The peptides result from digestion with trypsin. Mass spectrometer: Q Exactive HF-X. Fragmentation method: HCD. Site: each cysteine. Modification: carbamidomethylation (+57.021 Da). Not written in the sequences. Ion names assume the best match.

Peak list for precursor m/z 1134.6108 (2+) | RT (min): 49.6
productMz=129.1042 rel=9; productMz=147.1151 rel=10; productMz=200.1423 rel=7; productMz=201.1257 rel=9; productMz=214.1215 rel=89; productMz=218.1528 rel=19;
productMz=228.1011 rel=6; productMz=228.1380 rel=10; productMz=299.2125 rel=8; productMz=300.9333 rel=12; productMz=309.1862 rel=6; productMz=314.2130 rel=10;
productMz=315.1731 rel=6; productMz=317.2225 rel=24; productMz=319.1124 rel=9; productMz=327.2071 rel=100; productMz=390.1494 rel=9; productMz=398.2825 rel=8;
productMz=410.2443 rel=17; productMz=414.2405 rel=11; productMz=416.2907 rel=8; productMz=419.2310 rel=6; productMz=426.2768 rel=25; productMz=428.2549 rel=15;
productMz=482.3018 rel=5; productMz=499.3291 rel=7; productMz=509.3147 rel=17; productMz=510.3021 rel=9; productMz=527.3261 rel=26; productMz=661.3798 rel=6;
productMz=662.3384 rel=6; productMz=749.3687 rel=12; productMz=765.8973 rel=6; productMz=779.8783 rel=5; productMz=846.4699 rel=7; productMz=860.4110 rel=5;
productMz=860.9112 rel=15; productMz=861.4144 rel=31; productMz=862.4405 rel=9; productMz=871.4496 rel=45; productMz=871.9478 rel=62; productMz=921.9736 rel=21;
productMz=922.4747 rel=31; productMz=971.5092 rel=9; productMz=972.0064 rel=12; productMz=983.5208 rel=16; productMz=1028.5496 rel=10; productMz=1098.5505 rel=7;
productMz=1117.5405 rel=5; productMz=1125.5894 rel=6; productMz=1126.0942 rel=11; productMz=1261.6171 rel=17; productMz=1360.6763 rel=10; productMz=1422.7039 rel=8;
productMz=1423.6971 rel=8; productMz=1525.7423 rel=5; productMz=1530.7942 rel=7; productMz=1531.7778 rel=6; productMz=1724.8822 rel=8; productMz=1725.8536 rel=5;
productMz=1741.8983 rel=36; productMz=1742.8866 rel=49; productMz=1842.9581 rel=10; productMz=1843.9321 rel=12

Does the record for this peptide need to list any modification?
No modifications to list.

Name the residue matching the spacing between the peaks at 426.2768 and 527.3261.
Taking the difference yields 101.0493, in agreement with threonine (T), residue mass 101.0477.

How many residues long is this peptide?
The peptide is 21 residues long.

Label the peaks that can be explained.
y1-H2O 129.10 | y1 147.12 | y2-H2O 200.14 | y2-NH3 201.13 | b2 214.12 | y2 218.15 | int NI 228.14 | a3 299.21 | int IVT 314.21 | y3 317.22 | b3 327.21 | y4-H2O 398.28 | y4 416.29 | b4 426.28 | int NIVT 428.25 | a5 499.33 | b5-H2O 509.31 | b5-NH3 510.30 | b5 527.33 | y6 661.38 | y14^2 765.90 | y16-H2O^2 862.44 | y16^2 871.45 | y16^2 iso1 871.95 | y17^2 921.97 | y17^2 iso1 922.47 | y18^2 971.51 | y18^2 iso1 972.01 | y9 983.52 | y10 1098.55 | precursor-NH3^2 1126.09 | y11 1261.62 | y12 1360.68 | y14 1530.79 | y16 1741.90

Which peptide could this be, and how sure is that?
VNIVTPNGLVYDHNANMVVAK - 0.99

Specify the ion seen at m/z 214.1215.
m/z 214.1215 is labelled b2, which refers to the first 2 residues (VN), charge 1+.